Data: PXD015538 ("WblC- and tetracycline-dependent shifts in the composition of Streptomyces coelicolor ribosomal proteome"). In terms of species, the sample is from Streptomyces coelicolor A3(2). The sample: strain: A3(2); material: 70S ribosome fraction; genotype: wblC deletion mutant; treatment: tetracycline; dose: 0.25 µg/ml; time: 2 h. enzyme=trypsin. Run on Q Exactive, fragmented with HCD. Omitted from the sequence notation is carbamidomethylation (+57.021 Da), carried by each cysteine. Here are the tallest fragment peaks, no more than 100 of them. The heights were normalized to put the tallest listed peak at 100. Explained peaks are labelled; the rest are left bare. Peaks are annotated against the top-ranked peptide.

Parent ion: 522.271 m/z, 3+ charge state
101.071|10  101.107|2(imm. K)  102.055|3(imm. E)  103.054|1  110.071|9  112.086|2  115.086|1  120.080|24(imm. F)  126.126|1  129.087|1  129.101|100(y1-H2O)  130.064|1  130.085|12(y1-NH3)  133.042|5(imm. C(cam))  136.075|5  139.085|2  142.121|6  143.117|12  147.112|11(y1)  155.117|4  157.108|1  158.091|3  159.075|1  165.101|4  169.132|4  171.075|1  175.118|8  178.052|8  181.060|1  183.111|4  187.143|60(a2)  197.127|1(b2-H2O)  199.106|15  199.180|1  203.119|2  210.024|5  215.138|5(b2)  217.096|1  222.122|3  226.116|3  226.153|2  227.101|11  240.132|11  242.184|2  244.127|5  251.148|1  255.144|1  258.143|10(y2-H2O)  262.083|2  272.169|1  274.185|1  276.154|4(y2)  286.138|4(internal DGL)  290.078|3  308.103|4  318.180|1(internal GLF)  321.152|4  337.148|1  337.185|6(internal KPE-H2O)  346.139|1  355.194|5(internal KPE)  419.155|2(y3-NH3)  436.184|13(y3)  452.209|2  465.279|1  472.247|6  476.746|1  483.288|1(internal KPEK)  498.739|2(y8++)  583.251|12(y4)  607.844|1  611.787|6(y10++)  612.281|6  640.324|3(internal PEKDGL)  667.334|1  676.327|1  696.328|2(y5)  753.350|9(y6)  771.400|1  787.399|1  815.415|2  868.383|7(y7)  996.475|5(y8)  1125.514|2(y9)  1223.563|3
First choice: TLKPEKDGLFCEK (secure, 99%)
Modified residues: only the fixed ones
Elemental formula: C69H113N17O22S
Theoretical neutral mass: 1563.7967 Da
Bond coverage: 11 of 12
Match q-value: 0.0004
Source protein: DNA-directed RNA polymerase subunit beta' (rpoC, Q8CJT1)
Organism: Streptomyces coelicolor